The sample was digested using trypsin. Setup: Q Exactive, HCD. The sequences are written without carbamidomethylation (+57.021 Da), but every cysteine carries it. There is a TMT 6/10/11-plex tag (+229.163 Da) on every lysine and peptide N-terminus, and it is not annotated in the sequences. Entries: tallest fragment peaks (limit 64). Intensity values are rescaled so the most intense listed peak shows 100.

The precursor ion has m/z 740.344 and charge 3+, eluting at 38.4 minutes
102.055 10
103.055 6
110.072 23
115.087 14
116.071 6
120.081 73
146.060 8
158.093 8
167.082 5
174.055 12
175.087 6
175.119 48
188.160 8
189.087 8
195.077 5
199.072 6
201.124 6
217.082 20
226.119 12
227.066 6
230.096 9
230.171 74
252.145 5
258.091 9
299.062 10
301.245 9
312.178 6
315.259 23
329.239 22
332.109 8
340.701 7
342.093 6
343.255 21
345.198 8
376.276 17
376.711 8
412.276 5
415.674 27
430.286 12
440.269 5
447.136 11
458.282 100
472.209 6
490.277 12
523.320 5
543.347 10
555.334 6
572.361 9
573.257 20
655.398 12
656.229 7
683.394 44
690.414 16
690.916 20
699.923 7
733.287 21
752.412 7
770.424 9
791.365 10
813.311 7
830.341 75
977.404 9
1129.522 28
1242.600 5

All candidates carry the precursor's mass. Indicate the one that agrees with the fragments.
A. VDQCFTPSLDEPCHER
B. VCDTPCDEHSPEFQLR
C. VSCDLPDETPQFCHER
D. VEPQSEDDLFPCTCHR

VEPQSEDDLFPCTCHR, candidate D. How many b and y ions match? 2 for A, 2 for B, 2 for C and 15 for D.

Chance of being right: 0.99
Interpreted peaks: 458.282: b2, 830.341: y6, 230.171: whole tag, 120.081: imm. F, 175.119: y1, 683.394: b4, 1129.522: b8, 415.674: y6(2+), 110.072: imm. H, 329.239: b1, 733.287: y5, 573.257: y4, 217.082: int SE, 226.119: int PQ, 430.286: a2, 655.398: a4, 447.136: int SEDD, 102.055: imm. E, 301.245: a1, 258.091: int PC, 770.424: b5, 230.096: int PC-CO, 977.404: y7, 332.109: int SED, 158.093: y1-NH3, 189.087: int SE-CO, 656.229: int PCTCH, 813.311: y6-NH3, 752.412: b5-H2O, 312.178: y2, 472.209: y3, 555.334: b3, 199.072: int SE-H2O, 1242.600: b9, 440.269: b2-H2O